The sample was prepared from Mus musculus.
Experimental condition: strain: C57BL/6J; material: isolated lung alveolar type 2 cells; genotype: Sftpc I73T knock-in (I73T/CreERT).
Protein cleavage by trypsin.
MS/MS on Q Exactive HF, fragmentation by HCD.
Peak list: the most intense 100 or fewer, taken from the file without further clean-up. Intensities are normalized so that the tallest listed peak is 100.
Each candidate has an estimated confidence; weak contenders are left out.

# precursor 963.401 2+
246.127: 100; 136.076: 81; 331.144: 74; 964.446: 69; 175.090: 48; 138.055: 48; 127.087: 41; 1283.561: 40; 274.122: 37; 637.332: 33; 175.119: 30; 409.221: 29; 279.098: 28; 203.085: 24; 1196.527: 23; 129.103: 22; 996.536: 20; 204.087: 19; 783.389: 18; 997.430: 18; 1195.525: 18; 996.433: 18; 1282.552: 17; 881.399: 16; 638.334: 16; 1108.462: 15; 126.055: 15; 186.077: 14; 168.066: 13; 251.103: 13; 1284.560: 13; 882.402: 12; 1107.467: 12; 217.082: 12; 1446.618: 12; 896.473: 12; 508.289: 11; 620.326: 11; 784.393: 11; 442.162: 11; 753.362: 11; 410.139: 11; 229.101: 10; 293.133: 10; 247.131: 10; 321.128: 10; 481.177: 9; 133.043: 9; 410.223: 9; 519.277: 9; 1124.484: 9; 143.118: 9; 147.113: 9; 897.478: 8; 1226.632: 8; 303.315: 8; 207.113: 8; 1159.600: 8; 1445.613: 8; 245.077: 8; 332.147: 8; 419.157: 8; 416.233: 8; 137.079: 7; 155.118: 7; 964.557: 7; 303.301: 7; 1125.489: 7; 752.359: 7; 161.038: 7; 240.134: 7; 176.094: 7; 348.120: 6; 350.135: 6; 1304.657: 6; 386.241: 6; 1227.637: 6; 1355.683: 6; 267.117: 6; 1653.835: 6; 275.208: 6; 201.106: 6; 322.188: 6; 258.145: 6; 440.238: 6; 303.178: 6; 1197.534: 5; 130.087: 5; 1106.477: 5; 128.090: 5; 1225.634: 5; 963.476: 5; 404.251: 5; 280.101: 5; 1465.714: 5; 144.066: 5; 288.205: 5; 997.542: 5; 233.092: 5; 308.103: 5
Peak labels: 175.119 (y1), 322.188 (y2), 409.221 (y3), 508.289 (y4), 637.332 (y5), 752.359 (y6), 881.399 (y7), 996.433 (y8), 1124.484 (y9), 1195.525 (y10), 1282.552 (y11), 1445.613 (y12), 203.085 (b2), 481.177 (b4), 1106.477 (y9-H2O), 1107.467 (y9-NH3), 175.090 (a2), 410.139 (internal MYD), 442.162 (internal YDY), 136.076 (immonium Y), 137.079 (immonium Y 13C), 176.094 (a2 13C), 410.223 (y3 13C), 638.334 (y5 13C), 882.402 (y7 13C), 997.430 (y8 13C), 1108.462 (y9-NH3 13C), 1125.489 (y9 13C), 1196.527 (y10 13C), 1197.534 (y10 13C2), 1446.618 (y12 13C)
First choice: AMYDYSAQDEDEVSFR
Assignment confidence: high
Modified residues: none
Theoretical neutral mass: 1924.7785 Da
Share of listed intensity explained: 36%
Cleavages seen: 13 of 15
From protein: LIM zinc-binding domain-containing Nebulette (Nebl, Q9DC07)
Protein positions: 217-232
Protein's organism: Mus musculus
Precursor neutral mass: 1924.787 Da
Order not fixed by the main ion series: A1-M2, Y3-D4